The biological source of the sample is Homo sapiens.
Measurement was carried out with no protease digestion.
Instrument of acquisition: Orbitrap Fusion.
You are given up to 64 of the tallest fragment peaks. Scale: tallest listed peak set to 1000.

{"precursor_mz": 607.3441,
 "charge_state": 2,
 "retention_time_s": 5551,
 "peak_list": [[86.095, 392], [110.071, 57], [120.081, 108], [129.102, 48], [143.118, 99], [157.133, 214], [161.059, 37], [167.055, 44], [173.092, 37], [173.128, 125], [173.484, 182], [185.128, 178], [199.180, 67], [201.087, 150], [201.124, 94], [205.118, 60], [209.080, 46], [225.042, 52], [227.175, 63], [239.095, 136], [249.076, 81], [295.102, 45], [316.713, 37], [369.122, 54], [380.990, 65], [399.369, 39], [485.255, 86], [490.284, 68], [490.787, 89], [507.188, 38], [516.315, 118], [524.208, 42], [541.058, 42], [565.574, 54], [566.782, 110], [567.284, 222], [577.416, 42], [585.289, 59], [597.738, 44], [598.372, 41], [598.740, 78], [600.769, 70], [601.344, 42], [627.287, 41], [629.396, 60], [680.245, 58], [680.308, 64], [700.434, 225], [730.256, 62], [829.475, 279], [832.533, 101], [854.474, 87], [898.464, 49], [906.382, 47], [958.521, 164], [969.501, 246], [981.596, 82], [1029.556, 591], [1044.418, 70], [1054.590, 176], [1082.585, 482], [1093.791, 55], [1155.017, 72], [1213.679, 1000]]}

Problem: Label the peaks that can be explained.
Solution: 516.315 (y4+), 629.396 (y5+), 700.434 (y6+), 829.475 (y7+), 958.521 (y8+), 1029.556 (y9+), 185.128 (b2+), 585.289 (b6+), 854.474 (b8+), 969.501 (b9+), 485.255 (b9++), 1082.585 (b10+), 227.175 (y2-H2O+), 567.284 (b6-H2O+), 157.133 (a2+), 1054.590 (a10+), 1213.679 (precursor+), 173.092 (int(AE-CO)), 201.087 (int(AE)), 86.095 (imm. L/I)

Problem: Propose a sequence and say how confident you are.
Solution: ALAEEALRDLL
ID confidence: high
Not ruled out: n/a